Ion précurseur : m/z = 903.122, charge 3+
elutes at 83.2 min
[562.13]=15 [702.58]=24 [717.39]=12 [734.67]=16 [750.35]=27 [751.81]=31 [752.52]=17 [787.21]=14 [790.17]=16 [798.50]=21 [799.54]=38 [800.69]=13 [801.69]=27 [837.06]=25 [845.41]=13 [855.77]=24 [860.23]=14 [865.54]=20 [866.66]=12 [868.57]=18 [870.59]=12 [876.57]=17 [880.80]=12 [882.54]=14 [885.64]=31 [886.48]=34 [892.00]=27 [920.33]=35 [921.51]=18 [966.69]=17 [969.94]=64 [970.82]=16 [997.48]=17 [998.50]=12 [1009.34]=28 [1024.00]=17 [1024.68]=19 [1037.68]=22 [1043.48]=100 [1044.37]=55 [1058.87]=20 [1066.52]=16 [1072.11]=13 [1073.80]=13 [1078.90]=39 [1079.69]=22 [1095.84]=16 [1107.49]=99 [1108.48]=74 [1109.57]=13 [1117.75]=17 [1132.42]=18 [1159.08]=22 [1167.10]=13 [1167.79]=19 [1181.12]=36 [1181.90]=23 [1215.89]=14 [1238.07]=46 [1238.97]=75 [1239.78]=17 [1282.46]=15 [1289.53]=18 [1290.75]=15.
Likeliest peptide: MTDFGAFVELESGIDALLHVSQISK (almost certain, 99%)
Modified residues: none
Molecular formula: C121H191N29O39S
Monoisotopic mass: 2706.3575 Da
Share of listed intensity explained: 34%
Bond coverage: 12 of 24
Protein: Small subunit ribosomal protein S1 (SAMN02745229_03722, A0A1M6EGE7)
Neutral mass: 2706.344 Da
Ions assigned: 562.13 (y5); 798.50 (y7); 1024.68 (y9); 1095.84 (y10); 734.67 (y14^2+); 855.77 (y16^2+); 920.33 (y17^2+); 969.94 (y18^2+); 1043.48 (y19^2+); 1078.90 (y20^2+); 1107.49 (y21^2+); 1024.00 (b19^2+); 1073.80 (b20^2+); 1181.12 (b22^2+ or y22^2+); 1238.07 (y23^2+ or b23^2+)

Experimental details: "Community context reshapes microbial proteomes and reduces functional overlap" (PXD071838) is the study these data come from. Seven gut bacterial species were grown in YCFA medium with wheat straw fiber or fructose as single cultures, pairwise cultures and four-member consortia to test how community partners reshape each species' proteome. Cell pellets and culture supernatants were profiled by GeLC-MS/MS or fractionated shotgun proteomics. Pellets sonicated, supernatant proteins enriched with StrataClean beads; SDS-PAGE lanes cut and in-gel digested (pairwise pellets: S-Trap plus basic pH RP fractionation). C18 nanoLC 100 min gradient, CID on LTQ Orbitrap, Orbitrap Velos Pro or Orbitrap Elite. The protease here was trypsin. Method used for fragmentation: CID. Fragment masses are of low resolution, good to about 0.5 m/z.